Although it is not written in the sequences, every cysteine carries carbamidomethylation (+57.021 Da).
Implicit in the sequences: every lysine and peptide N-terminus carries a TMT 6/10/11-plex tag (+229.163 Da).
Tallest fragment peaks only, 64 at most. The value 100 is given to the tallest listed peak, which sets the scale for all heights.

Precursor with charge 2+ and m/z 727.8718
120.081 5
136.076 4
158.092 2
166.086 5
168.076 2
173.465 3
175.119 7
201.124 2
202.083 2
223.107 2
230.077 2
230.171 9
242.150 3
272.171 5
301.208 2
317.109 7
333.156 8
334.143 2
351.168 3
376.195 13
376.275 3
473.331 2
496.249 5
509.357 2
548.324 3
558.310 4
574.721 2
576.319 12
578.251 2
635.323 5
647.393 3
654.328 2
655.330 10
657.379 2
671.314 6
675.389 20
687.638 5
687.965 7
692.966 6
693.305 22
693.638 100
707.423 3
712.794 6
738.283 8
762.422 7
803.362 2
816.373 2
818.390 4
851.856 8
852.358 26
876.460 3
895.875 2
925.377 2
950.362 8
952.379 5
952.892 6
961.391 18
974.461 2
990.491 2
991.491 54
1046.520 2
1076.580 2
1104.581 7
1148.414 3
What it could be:
#1 ASSTVSNDIQGF (confidence 99%)
Mods: only the fixed ones
Elemental formula: C59[13C]4H100N15[15N]O23
Error: +2.7 ppm
Share of listed intensity explained: 33%
Bond coverage: 9 of 11
From protein: Ribosomal protein S1 homologue (S1, Q70DX8)
Residues: 297-308
Species: Chlamydomonas reinhardtii
Neutral mass: 1453.729 Da
Cleavage: one end was not made by the enzyme
Annotation: 166.086 is y1, 223.107 is y2, 351.168 is y3, 301.208 is b1, 576.319 is b4, 675.389 is b5, 762.422 is b6, 876.460 is b7, 991.491 is b8, 1104.581 is b9, 333.156 is y3-H2O, 334.143 is y3-NH3, 558.310 is b4-H2O, 657.379 is b5-H2O, 974.461 is b8-NH3, 548.324 is a4, 647.393 is a5, 1076.580 is a9, 317.109 is int SND, 120.081 is F immonium, 230.171 is whole tag

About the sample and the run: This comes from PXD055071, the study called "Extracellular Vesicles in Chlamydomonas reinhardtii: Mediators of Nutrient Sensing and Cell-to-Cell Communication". Organism of origin: Chlamydomonas reinhardtii. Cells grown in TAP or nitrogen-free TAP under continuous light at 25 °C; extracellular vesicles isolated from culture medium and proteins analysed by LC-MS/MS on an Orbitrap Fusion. The sample: material: extracellular vesicles from culture medium. Cleaved with trypsin. Instrument used: Orbitrap Fusion. Fragmentation used: HCD.